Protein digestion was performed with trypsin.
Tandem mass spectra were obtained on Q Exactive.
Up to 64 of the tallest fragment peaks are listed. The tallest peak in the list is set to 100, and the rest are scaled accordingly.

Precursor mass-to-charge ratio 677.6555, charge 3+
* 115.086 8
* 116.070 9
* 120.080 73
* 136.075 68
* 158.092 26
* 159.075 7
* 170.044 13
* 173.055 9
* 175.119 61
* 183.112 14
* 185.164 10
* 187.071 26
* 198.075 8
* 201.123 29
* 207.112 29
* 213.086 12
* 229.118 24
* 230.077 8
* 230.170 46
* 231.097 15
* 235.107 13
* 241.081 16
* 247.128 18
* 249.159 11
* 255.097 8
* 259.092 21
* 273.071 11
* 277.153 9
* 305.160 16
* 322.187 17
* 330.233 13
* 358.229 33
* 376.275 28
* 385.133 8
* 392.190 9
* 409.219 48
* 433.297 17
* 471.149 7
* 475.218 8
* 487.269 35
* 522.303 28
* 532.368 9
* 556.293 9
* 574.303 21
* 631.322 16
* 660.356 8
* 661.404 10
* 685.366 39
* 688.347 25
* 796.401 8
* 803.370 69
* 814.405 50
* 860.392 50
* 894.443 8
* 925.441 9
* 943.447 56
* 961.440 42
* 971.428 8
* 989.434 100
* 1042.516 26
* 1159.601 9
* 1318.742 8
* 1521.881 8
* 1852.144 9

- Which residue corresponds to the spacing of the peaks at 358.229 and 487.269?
  Delta = 129.040; match: glutamate (E) (residue mass 129.043).

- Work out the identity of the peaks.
  immonium F 120.08 | immonium Y 136.08 | y(1)-NH3+ 158.09 | int GE-CO 159.08 | int GD 173.06 | y(1)+ 175.12 | int LS-H2O 183.11 | int GE 187.07 | int LS 201.12 | int SF-CO 207.11 | int EV 229.12 | int GGD 230.08 | cleaved tag 230.17 | int EE-CO 231.10 | int SF 235.11 | int EE-H2O 241.08 | int YL-CO 249.16 | int EE 259.09 | int YL 277.15 | y(2)-NH3+ 305.16 | y(2)+ 322.19 | a(1)+ 330.23 | b(1)+ 358.23 | y(3)-NH3+ 392.19 | y(3)+ 409.22 | b(2)+ 487.27 | y(4)+ 522.30 | b(3)-H2O+ 556.29 | b(3)+ 574.30 | b(4)+ 631.32 | y(5)+ 685.37 | b(5)+ 688.35 | y(6)-H2O+ 796.40 | b(6)+ 803.37 | y(6)+ 814.41 | b(7)+ 860.39 | y(7)-H2O+ 925.44 | y(7)+ 943.45 | a(8)+ 961.44 | b(8)-H2O+ 971.43 | b(8)+ 989.43 | y(8)+ 1042.52

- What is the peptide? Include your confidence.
  [TMT6plex]-QESGGDGEVEEYLSFR
ID confidence: confident
Also possible: none close

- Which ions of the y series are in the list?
  y1, y2, y3, y4, y5, y6, y7 and y8.

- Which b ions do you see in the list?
  b1, b2, b3, b4, b5, b6, b7 and b8.

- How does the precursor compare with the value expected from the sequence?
  Theory gives m/z 677.6550; the error is then +0.7 ppm.